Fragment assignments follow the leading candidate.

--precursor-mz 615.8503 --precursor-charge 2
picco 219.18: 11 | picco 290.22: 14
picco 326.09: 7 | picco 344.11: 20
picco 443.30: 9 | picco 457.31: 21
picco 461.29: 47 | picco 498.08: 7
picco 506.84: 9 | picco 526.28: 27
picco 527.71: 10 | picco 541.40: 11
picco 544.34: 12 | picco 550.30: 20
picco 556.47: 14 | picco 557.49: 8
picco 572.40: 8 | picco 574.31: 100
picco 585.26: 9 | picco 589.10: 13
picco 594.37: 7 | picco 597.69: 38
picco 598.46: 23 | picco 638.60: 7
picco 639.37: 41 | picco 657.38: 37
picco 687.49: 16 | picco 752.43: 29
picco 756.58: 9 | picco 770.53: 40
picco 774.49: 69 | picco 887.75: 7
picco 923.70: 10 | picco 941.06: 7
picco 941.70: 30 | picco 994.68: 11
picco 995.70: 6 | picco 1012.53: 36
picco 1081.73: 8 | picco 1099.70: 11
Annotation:
y2: 219.18
y3: 290.22
y4: 461.29
y5: 574.31
y6: 687.49
y7: 774.49
y8: 887.75
b3: 344.11
b4: 457.31
b5: 544.34
b6: 657.38
b7: 770.53
b8: 941.70
b9: 1012.53
b9++: 506.84
b10: 1099.70
y4-H2O: 443.30
y5-H2O: 556.47
y7-H2O: 756.58
b3-H2O: 326.09
b5-H2O: 526.28
b6-H2O: 639.37
b7-H2O: 752.43
b9-H2O: 994.68
b10-H2O: 1081.73
Putative peptide: EDVLSILK(carb)ASL
How sure: highly likely, 90%
Not ruled out: none found
Molecular formula: C54H95N13O19 | Theoretical neutral mass: 1229.6867 Da | Precursor mass error: -0.5 ppm | Bond coverage: 8 of 10

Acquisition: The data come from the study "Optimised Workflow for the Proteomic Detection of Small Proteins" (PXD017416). The sample originates from Bacillus subtilis subsp. subtilis str. 168. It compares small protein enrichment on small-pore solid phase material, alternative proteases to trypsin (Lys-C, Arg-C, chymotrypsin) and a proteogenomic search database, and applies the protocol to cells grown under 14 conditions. Sample details: strain: 168 trp+; material: cells; extract: Lys-C digest; method: LTQ Orbitrap Elite, CID. Proteolysis was carried out with trypsin. Fragmented using CID. Fragment masses are of low resolution, good to about 0.5 m/z.